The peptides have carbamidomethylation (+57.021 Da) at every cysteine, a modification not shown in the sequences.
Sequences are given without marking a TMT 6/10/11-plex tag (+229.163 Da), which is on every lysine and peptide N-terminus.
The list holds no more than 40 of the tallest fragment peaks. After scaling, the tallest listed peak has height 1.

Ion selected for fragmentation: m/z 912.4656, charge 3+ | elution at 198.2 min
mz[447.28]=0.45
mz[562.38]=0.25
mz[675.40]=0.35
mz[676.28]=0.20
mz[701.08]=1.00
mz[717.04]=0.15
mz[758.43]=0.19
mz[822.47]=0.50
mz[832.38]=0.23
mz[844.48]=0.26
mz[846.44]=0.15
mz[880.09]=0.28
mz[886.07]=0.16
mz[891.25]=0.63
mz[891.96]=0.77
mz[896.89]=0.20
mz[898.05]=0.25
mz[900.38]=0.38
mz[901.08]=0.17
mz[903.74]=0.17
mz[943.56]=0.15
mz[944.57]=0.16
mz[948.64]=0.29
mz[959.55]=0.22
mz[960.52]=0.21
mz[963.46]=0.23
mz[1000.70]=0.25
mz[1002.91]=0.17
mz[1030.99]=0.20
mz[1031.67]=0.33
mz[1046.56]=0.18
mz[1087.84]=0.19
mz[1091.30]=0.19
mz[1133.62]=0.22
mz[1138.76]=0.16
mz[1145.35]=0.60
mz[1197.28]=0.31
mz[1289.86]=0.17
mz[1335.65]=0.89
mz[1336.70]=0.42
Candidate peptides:
1) LWMATMQEDPVASSHFIDAK	99%
Calculated mass: 2734.3864 Da
Mass error: -4.2 ppm
Intensity explained: 62%
Protein's organism: Rattus norvegicus
Neutral mass: 2734.375 Da
Residues whose order the peaks leave open: W2-A4, Q7-E8, V11-A12, A19-K20
Explained peaks:
mz[447.28]=0.45 "y2"
mz[562.38]=0.25 "y3"
mz[675.40]=0.35 "y4"
mz[676.28]=0.20 "y4 M+1"
mz[701.08]=1.00 "y11 2+"
mz[717.04]=0.15 "b10 2+"
mz[758.43]=0.19 "y12 2+"
mz[822.47]=0.50 "y5"
mz[832.38]=0.23 "b5"
mz[844.48]=0.26 "?"
mz[846.44]=0.15 "?"
mz[880.09]=0.28 "b14-H2O 2+"
mz[886.07]=0.16 "?"
mz[891.25]=0.63 "?"
mz[891.96]=0.77 "?"
mz[896.89]=0.20 "?"
mz[898.05]=0.25 "?"
mz[900.38]=0.38 "?"
mz[901.08]=0.17 "?"
mz[903.74]=0.17 "?"
mz[943.56]=0.15 "y15-H2O 2+"
mz[944.57]=0.16 "?"
mz[948.64]=0.29 "b15-H2O 2+"
mz[959.55]=0.22 "y6"
mz[960.52]=0.21 "?"
mz[963.46]=0.23 "b6"
mz[1000.70]=0.25 "?"
mz[1002.91]=0.17 "y16 2+"
mz[1030.99]=0.20 "b16 2+"
mz[1031.67]=0.33 "?"
mz[1046.56]=0.18 "y7"
mz[1087.84]=0.19 "b17 2+"
mz[1091.30]=0.19 "?"
mz[1133.62]=0.22 "y8"
mz[1138.76]=0.16 "?"
mz[1145.35]=0.60 "b18 2+"
mz[1197.28]=0.31 "y19 2+"
mz[1289.86]=0.17 "?"
mz[1335.65]=0.89 "b9"
mz[1336.70]=0.42 "b9 M+1"

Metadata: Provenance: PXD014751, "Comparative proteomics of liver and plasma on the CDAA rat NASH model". The sample was prepared from Rattus norvegicus. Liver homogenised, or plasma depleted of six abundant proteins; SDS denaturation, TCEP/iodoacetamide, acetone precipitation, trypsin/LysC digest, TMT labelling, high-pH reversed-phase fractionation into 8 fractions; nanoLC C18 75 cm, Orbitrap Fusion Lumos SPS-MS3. Sample conditions: strain: Han Wistar (RjHan:WI); time: 12 weeks on diet; diet: CDAA and CSAA animals mixed in one TMT plex. Proteolysis: trypsin. The instrument in this experiment was Orbitrap Fusion Lumos; ions were fragmented by CID. The fragment scans are low resolution (about ±0.5 m/z).